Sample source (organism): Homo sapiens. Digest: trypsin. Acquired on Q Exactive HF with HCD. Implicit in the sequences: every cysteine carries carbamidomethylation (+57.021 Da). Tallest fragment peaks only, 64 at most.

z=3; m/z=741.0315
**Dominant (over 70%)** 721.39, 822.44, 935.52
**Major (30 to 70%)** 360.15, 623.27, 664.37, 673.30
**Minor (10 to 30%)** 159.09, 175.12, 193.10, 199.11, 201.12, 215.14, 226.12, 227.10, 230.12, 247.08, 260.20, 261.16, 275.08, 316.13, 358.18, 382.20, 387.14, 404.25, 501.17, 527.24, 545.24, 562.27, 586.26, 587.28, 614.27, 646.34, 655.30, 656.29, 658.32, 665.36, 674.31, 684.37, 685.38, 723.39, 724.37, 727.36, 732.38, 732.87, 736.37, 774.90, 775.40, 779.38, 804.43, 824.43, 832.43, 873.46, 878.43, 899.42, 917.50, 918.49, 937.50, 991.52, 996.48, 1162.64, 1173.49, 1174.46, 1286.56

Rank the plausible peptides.
#1 WETQQPECGGILTGPYGSIK (prob. 99%)

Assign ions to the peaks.
y8 (822.44); y7 (721.39); y9 (935.52); y6 (664.37); b5 (673.30); internal-PE (227.10); y9-H2O (917.50); imm. W (159.09); internal-TQQ (358.18); internal-SI (201.12); internal-TQ (230.12); internal-PECGGI (614.27); b2 (316.13); y4 (404.25); b4 (545.24); y2 (260.20); y12 (1162.64); b11 (1286.56); y6-H2O (646.34); y8-H2O (804.43); y15++ isotope (775.40); internal-CGG (275.08); internal-QP (226.12); y9-NH3 (918.49); internal-PE-CO (199.11); y15++ (774.90); internal-LT (215.14)

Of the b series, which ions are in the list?
b2, b4, b5 and b11.

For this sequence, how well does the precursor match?
The expected m/z is 741.0246, making the error +9.2 ppm.

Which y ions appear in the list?
y2, y4, y6, y7, y8, y9, y12 and y15.